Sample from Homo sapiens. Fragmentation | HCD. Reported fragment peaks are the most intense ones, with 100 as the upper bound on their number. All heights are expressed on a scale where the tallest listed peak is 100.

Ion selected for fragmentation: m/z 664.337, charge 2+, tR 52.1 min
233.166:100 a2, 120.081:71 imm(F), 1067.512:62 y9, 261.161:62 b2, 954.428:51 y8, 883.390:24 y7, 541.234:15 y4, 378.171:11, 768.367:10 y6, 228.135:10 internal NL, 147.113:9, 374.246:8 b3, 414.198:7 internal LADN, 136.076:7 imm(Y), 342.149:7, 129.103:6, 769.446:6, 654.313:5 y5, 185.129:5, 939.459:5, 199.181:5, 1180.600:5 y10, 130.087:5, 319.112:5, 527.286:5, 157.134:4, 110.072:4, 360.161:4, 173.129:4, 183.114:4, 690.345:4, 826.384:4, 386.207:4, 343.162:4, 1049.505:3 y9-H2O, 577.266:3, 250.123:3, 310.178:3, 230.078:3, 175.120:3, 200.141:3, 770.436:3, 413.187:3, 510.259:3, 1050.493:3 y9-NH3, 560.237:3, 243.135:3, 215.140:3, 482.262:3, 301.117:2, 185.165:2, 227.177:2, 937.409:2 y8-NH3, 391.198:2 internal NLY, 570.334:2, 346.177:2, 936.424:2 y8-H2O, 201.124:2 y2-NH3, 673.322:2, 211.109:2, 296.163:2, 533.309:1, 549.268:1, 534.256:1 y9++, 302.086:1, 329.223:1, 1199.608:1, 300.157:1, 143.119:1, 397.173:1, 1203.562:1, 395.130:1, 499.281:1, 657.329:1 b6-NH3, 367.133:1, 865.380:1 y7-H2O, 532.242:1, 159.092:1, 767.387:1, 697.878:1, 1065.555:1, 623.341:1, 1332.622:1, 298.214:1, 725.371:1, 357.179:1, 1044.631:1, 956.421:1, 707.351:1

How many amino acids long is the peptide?
It contains 11 residues.

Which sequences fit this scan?
FLLADNLYC[Carbamidomethyl]KA, 0.90